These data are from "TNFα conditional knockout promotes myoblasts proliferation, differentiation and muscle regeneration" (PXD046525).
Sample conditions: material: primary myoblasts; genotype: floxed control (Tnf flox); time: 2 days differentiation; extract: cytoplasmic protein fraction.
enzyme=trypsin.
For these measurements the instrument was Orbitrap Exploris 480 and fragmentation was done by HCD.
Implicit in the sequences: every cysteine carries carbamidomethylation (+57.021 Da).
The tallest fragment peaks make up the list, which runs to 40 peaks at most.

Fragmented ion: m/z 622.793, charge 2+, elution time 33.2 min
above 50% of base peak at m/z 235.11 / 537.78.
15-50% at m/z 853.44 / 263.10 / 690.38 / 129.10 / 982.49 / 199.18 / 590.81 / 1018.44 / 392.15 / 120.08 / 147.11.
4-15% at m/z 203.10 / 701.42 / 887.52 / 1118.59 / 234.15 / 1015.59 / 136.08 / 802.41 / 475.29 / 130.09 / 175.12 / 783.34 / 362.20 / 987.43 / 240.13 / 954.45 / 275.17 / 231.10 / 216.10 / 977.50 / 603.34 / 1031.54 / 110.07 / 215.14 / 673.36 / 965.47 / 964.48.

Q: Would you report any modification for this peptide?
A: No, none.

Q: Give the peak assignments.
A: 235.11 is a2+; 853.44 is y7+; 263.10 is b2+; 690.38 is y6+; 129.10 is y1-H2O+; 982.49 is y8+; 392.15 is b3+; 120.08 is imm(F); 147.11 is y1+; 234.15 is y2+; 136.08 is imm(Y); 475.29 is y4+; 130.09 is y1-NH3+; 362.20 is y3+; 216.10 is int SQ; 603.34 is y5+; 964.48 is y8-H2O+

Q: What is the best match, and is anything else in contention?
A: DFEYSQLQSK, 99%

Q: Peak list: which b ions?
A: b2 and b3.

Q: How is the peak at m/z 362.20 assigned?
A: m/z 362.20 corresponds to y3+, i.e. the last 3 residues (QSK), charge 1+.

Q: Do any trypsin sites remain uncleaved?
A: No.